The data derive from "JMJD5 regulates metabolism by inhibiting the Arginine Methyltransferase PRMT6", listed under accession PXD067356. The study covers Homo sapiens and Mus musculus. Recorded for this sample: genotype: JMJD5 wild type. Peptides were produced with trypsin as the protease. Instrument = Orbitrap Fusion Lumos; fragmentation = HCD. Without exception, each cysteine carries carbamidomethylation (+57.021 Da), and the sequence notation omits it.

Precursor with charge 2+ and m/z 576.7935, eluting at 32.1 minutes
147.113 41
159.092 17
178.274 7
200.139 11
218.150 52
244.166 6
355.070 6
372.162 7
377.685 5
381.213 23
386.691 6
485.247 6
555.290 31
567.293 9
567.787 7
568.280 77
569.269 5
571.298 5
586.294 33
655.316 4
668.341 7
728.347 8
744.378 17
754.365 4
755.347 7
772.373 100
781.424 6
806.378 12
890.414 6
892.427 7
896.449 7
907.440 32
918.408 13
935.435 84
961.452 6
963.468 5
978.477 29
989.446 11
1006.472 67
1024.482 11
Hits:
1. [Carbamyl]-GRDLTWYAK	85%
2. something else	15%
Modifications: carbamylation on the N-terminus
Molecular formula: C52H77N15O15
Error: +0.1 ppm
Bond coverage: 7 of 8
Marked peaks: {"y1": 147.113, "imm(W)": 159.092, "y2-H2O": 200.139, "y2": 218.150, "b3": 372.162, "b6-H2O^2": 377.685, "y3": 381.213, "b6^2": 386.691, "b4": 485.247, "y4": 567.293, "p-H2O^2": 567.787, "p-NH3^2": 568.280, "b5-NH3": 569.269, "b5": 586.294, "y5": 668.341, "a6": 744.378, "b6-H2O": 754.365, "b6-NH3": 755.347, "b6": 772.373, "y6": 781.424, "y7": 896.449, "a7": 907.440, "b7-NH3": 918.408, "b7": 935.435, "a8": 978.477, "b8-NH3": 989.446, "b8": 1006.472}